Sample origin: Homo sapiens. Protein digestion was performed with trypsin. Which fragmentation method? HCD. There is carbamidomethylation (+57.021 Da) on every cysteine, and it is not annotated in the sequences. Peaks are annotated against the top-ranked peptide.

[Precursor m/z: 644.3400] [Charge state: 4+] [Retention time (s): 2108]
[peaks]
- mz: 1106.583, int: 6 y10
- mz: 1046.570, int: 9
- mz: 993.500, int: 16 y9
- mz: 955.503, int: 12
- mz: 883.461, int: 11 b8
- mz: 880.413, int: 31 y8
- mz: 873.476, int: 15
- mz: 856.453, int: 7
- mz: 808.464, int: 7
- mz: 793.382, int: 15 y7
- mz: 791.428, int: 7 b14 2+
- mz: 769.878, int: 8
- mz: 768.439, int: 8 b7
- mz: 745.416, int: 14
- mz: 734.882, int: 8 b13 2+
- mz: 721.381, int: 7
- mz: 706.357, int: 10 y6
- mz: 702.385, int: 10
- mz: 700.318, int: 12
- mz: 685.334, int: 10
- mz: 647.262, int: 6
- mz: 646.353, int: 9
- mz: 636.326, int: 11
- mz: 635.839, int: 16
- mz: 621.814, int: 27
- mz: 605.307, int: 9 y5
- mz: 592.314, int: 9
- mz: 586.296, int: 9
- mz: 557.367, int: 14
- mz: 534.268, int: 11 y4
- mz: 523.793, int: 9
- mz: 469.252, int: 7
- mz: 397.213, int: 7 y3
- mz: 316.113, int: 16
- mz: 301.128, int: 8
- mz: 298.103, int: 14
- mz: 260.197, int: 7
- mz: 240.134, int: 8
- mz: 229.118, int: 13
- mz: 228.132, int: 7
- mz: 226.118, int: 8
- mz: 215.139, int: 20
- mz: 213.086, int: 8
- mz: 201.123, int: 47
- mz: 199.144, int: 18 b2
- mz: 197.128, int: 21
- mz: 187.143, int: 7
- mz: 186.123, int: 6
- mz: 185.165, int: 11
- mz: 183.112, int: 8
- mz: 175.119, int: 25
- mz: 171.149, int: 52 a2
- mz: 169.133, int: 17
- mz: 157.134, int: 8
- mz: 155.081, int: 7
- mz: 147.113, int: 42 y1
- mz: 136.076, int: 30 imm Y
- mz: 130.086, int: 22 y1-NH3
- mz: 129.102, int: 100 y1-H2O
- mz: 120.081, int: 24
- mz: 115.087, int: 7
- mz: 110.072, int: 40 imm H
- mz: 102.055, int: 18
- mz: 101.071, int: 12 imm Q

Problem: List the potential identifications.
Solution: {"VVADRVQDKTCPVIISSTAHYSK": "98%"}

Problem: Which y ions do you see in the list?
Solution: y1, y3, y4, y5, y6, y7, y8, y9 and y10.